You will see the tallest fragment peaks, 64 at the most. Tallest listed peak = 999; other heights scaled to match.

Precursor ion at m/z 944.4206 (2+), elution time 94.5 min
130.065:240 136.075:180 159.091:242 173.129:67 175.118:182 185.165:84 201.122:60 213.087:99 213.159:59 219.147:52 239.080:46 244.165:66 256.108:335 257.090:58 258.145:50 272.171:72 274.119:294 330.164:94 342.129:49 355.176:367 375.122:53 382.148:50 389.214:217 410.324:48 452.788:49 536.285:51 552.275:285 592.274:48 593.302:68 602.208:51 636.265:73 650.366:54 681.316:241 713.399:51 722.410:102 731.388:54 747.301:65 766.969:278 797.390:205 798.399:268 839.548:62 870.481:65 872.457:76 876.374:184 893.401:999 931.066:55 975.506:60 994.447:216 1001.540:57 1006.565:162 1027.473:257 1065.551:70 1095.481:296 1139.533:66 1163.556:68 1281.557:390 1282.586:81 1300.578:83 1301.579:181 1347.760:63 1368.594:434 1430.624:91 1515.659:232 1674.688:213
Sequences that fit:
1. WSVFSGETTPDEYNQK (0.99)
Formula: C84H118N20O30
Calculated monoisotopic mass: 1886.8323 Da
Mass error: -3.0 ppm
Matched intensity: 52%
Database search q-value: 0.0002
Species: Mytilus edulis
Residues the ladder does not order: W1-S2, G6-E7, P10-D11, N14-K16
Peak assignments:
136.075,imm Y
159.091,imm W
213.087,PD internal
256.108,b2-H2O
258.145,y2-NH3
274.119,b2
342.129,PDE internal
355.176,b3-H2O
389.214,y3
552.275,y4
681.316,y5
893.401,y7
994.447,y8
1095.481,y9
1281.557,y11
1368.594,y12
1515.659,y13

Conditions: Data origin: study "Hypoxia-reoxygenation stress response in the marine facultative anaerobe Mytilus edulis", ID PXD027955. The origin of the sample is Mytilus edulis. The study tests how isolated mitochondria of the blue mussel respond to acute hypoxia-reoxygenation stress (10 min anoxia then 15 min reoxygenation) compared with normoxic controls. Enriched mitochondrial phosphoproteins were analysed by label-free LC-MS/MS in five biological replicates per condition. Experimental condition: material: digestive gland mitochondria; extract: phosphoprotein enrichment; treatment: hypoxia-reoxygenation (10 min anoxia, 15 min reoxygenation). Proteolytic enzyme: trypsin. What were the spectra measured on? Q Exactive.